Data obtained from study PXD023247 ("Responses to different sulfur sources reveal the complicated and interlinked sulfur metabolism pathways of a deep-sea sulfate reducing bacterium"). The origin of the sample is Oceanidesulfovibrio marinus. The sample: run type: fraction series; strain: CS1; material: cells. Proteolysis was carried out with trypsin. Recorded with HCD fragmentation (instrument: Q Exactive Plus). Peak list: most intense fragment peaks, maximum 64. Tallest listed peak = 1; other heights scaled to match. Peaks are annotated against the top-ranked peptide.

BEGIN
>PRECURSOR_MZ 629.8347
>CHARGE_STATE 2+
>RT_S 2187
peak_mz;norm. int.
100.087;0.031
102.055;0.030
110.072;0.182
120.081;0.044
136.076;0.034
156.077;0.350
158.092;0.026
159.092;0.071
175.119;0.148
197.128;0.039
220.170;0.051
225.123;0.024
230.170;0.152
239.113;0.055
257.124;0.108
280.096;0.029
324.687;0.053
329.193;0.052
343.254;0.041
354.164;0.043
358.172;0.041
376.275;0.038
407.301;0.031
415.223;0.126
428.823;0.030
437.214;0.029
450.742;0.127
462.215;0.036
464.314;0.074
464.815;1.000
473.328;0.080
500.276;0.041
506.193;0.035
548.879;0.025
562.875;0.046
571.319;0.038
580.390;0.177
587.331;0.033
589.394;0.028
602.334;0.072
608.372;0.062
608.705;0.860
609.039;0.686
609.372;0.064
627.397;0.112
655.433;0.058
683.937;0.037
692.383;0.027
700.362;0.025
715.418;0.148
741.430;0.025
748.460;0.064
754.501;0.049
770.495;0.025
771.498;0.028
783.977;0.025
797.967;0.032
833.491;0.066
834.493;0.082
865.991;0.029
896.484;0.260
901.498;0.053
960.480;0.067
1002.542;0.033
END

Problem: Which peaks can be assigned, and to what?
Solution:
156.08	y1 +H
257.12	y2 +T
358.17	y3 +T
602.33	b4
715.42	b5 +L
901.50	b6 +W
1002.54	b7 +T
239.11	y2-H2O
110.07	imm. H
159.09	imm. W
230.17	intact tag

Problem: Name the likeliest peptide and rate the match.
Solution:
- (tmt)-DGSLLWTTH - very strong

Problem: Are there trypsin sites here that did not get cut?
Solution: Missed sites: 0.

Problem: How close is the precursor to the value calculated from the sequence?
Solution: Error in ppm: -0.6 (calculated m/z 629.8351).

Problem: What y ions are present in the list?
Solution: y1, y2 and y3.